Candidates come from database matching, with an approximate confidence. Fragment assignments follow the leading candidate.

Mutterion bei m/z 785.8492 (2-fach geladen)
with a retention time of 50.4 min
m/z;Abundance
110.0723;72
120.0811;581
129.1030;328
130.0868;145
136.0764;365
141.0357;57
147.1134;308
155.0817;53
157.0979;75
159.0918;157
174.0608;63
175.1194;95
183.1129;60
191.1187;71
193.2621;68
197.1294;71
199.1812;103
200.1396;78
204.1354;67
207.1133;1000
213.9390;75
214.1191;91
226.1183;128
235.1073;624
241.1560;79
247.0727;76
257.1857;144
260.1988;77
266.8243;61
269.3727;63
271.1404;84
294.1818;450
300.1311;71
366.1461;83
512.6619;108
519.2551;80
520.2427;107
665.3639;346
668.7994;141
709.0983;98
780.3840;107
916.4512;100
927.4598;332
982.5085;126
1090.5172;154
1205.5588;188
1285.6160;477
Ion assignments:
y1 +K 147.1134
y2 +F 294.1818
y5 +KQD 665.3639
y6 +D 780.3840
y7 +F 927.4598
y8 +Y 1090.5172
y9 +D 1205.5588
y10²⁺ +M 668.7994
b2 +SF 235.1073
b3 +M 366.1461
y1-H2O 129.1030
y1-NH3 130.0868
y4-H2O 519.2551
y4-NH3 520.2427
a2 207.1133
imm. F 120.0811
imm. Y 136.0764
ID: SFMDYFDKQDFK
Est. probability: 99%
Not ruled out: none found
Monoisotopic mass: 1569.6810 Da | Precursor error: +1.8 ppm | Source protein: Serine/threonine-protein kinase 3 (STK3, Q13188) | Observed mass: 1569.684 Da | Residues the ladder does not order: S1-F2, K8-D10

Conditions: Biological source: Homo sapiens. How were the ions fragmented? By HCD.